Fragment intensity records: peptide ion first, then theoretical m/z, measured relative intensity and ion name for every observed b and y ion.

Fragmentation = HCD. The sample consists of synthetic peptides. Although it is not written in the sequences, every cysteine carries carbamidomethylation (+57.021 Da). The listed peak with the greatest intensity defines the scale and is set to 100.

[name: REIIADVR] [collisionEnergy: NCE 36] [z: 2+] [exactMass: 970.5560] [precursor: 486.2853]
#M/Z	height	annotation
175.119	16	y1
274.187	100	y2
286.151	2	b2
399.235	2	b3
512.319	3	b4
573.336	2	y5
583.356	6	b5
686.420	3	y6
698.383	65	b6
797.452	1	b7
815.462	4	y7

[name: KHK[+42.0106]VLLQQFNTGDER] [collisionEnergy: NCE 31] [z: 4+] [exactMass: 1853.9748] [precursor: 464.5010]
#M/Z	height	annotation
146.094	4	b3^3
175.119	18	y1
218.637	3	b3^2
238.609	1	y4^2
266.161	7	b2
268.171	9	b4^2
289.132	3	y5^2
297.192	2	b7^3
304.162	100	y2
324.713	20	b5^2
381.255	27	b6^2
419.188	16	y3
436.267	19	b3
445.285	30	b7^2
476.210	40	y4
509.314	24	b8^2
535.335	28	b4
577.258	41	y5
582.848	5	b9^2
639.870	1	b10^2
648.419	34	b5
691.301	35	y6
761.503	24	b6
838.369	6	y7
889.562	14	b7
966.428	1	y8
1017.620	4	b8

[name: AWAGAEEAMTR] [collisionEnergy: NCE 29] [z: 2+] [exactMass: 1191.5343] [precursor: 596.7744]
#M/Z	height	annotation
175.119	3	y1
258.124	50	b2
276.167	2	y2
329.161	6	b3
386.182	3	b4
407.207	3	y3
457.219	2	b5
468.216	1	y9^2
478.244	8	y4
561.256	2	y10^2
607.287	10	y5
736.329	17	y6
807.367	10	y7
864.388	55	y8
935.425	100	y9

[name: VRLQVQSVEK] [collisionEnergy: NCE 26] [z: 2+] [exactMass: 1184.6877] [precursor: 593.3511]
#M/Z	height	annotation
147.113	62	y1
256.177	11	b2
276.155	59	y2
362.727	4	b6^2
375.224	9	y3
406.243	16	b7^2
462.256	28	y4
497.319	12	b4
520.298	4	b9^2
590.314	14	y5
596.388	18	b5
689.383	5	y6
724.446	28	b6
811.478	34	b7
910.547	90	b8
930.525	20	y8
1039.589	100	b9

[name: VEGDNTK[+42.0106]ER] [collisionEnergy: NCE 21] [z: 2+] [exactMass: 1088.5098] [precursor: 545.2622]
#M/Z	height	annotation
175.119	4	y1
229.118	64	b2
286.140	3	b3
304.162	5	y2
401.167	7	b4
431.207	9	y7^2
474.267	6	y3
495.728	22	y8^2
515.210	3	b5
575.315	7	y4
689.358	11	y5
786.363	1	b7
804.385	5	y6
861.406	100	y7
990.449	10	y8

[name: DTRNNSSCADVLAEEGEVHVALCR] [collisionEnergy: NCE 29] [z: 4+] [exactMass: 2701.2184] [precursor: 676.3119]
#M/Z	height	annotation
175.119	15	y1
217.082	5	b2
335.150	5	y2
344.654	7	b6^2
378.203	9	y6^2
427.737	6	y7^2
448.234	9	y3
519.271	24	y4
520.769	12	y9^2
561.217	25	b10^2
585.290	26	y10^2
601.269	9	b5
610.752	8	b11^2
618.339	15	y5
649.812	37	y11^2
672.316	5	y18^3
685.330	100	y12^2
688.301	10	b6
741.872	72	y13^2
752.338	5	b21^3
755.398	29	y6
775.333	15	b7
777.355	4	y21^3
791.406	18	y14^2
848.920	17	y15^2
854.466	13	y7
884.438	14	y16^2
935.364	6	b8
1006.401	9	b9
1040.531	11	y9
1121.428	36	b10
1169.573	6	y10
1220.496	15	b11
1298.616	5	y11
1369.653	5	y12